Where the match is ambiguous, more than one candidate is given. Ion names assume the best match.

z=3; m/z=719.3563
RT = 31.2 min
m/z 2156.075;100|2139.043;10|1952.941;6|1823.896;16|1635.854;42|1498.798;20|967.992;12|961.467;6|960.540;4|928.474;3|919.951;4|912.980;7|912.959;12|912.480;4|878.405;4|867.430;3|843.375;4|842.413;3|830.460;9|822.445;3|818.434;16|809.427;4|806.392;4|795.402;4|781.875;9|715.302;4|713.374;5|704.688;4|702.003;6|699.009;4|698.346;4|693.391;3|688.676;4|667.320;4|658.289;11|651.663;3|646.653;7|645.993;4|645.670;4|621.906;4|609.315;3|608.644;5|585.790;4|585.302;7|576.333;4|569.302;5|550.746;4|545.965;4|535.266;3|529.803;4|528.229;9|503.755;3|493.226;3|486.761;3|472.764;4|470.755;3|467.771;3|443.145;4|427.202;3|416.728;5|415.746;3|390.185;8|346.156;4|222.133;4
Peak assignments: 693.391 is y(6), 830.460 is y(7), 1498.798 is y(13), 1635.854 is y(14), 818.434 is y(14)^2, 1823.896 is y(16), 912.480 is y(16)^2, 608.644 is y(16)^3, 390.185 is b(3), 658.289 is b(5), 715.302 is b(6), 843.375 is b(7), 781.875 is b(13)^2, 470.755 is y(8)-18^2, 809.427 is y(14)-18^2, 967.992 is y(17)-17^2, 961.467 is b(16)-17^2, 2156.075 is parent, 912.980 is y(16)^2 isotope
Suggested sequence: (cam)-FQGMHGQQQVQHVFQTAK
Confidence: long shot, 35%

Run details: Material from Arabidopsis thaliana was analysed. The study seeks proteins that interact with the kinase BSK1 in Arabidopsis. Protease: trypsin. Note that the data were acquired on timsTOF Pro with CID fragmentation.